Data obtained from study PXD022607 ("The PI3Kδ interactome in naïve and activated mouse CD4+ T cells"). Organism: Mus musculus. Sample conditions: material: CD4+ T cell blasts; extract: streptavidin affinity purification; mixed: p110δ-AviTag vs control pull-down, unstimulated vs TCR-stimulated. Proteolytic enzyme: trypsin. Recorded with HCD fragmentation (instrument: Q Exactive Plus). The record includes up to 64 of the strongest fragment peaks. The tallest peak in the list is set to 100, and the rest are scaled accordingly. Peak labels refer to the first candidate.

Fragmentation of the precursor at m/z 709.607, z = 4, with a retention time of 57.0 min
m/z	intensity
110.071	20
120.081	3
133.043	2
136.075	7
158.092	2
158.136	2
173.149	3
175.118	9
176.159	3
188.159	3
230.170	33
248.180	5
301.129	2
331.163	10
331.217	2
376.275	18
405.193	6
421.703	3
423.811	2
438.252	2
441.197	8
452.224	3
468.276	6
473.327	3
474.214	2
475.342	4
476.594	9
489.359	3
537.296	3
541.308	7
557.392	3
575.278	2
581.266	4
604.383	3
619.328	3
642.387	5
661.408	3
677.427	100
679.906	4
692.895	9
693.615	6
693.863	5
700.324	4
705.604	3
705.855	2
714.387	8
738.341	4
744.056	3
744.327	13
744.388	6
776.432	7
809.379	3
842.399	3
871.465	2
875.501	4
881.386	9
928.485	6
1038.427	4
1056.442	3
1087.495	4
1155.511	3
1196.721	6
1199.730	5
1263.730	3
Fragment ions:
imm(H) 110.071
imm(Y) 136.075
y1-NH3 158.092
y1 175.118
tag ion 230.170
b1 331.217
b5^2 421.703
b7^3 438.252
y6^2 441.197
y3 452.224
b2 468.276
b8^3 476.594
y4 581.266
b12^3 619.328
b8^2 714.387
y5 744.327
b5 842.399
b11^2 871.465
y6 881.386
b12^2 928.485
Matches:
1) [TMT6plex]-THMQDLK[TMT6plex]DVTNNVHYENYR | secure
Mods: a TMT 6/10/11-plex tag on the N-terminus and a TMT 6/10/11-plex tag on K7
Elemental formula: C117[13C]8H193N33[15N]2O38S
Theoretical neutral mass: 2834.4176 Da
Bonds covered: 12 of 18
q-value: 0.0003
Protein: Septin-7 (Septin7, O55131)
Measured neutral mass: 2834.399 Da